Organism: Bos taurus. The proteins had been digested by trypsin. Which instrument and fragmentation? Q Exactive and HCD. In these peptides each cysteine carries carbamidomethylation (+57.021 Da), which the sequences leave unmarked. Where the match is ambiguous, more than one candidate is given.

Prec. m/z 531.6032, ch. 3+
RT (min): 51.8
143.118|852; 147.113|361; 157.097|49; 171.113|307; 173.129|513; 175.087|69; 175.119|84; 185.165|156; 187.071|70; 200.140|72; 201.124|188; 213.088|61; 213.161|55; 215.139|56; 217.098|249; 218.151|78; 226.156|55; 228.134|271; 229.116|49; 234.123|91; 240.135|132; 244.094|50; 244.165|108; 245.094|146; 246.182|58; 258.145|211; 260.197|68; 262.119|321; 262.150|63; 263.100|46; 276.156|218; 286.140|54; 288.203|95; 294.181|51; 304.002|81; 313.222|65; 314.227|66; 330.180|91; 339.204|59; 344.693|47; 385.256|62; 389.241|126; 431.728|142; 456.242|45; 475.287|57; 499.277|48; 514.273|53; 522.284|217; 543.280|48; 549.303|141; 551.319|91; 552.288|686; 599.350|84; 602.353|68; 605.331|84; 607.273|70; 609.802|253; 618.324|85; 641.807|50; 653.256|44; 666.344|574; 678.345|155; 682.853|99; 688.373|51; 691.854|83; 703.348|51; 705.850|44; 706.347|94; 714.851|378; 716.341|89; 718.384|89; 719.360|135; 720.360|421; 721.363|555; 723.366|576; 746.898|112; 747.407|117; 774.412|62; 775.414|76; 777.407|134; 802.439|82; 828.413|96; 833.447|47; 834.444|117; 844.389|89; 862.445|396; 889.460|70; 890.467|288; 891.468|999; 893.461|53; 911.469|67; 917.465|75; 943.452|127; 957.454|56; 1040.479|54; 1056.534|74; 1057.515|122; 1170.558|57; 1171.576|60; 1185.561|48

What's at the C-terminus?
K, lysine.

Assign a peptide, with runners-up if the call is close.
FNLDTREDNVIEK 0.99

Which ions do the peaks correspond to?
147.113  y(1)
276.156  y(2)
389.241  y(3)
602.353  y(5)
552.288  y(9)(2+)
609.802  y(10)(2+)
666.344  y(11)(2+)
723.366  y(12)(2+)
262.119  b(2)
258.145  y(2)-18
828.413  y(7)-18
543.280  y(9)-18(2+)
245.094  b(2)-17
234.123  a(2)

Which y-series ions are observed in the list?
y1, y2, y3, y5, y9, y10, y11 and y12.